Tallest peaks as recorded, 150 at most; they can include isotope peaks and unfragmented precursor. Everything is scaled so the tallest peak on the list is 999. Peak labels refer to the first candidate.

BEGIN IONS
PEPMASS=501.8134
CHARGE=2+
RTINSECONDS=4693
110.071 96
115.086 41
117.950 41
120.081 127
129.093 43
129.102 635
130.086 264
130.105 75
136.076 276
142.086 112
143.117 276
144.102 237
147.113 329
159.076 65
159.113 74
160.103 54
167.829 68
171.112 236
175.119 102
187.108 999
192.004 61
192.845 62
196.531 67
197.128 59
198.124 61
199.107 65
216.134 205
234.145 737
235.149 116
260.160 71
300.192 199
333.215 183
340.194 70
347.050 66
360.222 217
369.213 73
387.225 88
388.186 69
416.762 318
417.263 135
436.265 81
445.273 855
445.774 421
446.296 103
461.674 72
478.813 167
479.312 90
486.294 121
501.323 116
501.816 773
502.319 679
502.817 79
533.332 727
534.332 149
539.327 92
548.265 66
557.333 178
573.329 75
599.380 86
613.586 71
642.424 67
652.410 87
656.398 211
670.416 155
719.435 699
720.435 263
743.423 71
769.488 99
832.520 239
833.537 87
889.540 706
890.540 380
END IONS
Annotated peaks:
187.108  internal VS
445.273  y(8)²⁺
501.816  precursor²⁺
234.145  y(2)
533.332  y(5)
889.540  y(8)
719.435  y(6)
502.319  precursor²⁺ iso1
129.102  y(1)-H2O
445.774  y(8)²⁺ iso1
890.540  y(8) iso1
147.113  y(1)
416.762  y(7)²⁺
143.117  a(2)
130.086  y(1)-NH3
720.435  y(6) iso1
832.520  y(7)
171.112  b(2)
360.222  y(6)²⁺
216.134  y(2)-H2O
300.192  internal LK(cm)
333.215  y(3)
557.333  b(5)
670.416  b(6)
534.332  y(5) iso1
417.263  y(7)²⁺ iso1
486.294  internal K(cm)SLV
235.149  y(2) iso1
446.296  y(4)
769.488  b(7)
539.327  b(5)-H2O
387.225  internal LK(cm)S
652.410  b(6)-H2O
436.265  y(8)-H2O²⁺
502.817  precursor²⁺ iso2
130.105  y(1)-H2O iso1
159.113  internal VS-CO
369.213  internal LK(cm)S-H2O
642.424  a(6)
What it could be:
1. LGLK(cm)SLVSK [very low]
2. LGIK(cm)SLVSK [very low]

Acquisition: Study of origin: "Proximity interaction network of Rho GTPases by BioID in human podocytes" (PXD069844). Sampled organism(s): Homo sapiens. Sample details: material: immortalized podocytes, streptavidin pulldown. The sample was digested using trypsin. Note that the instrument was Orbitrap Fusion.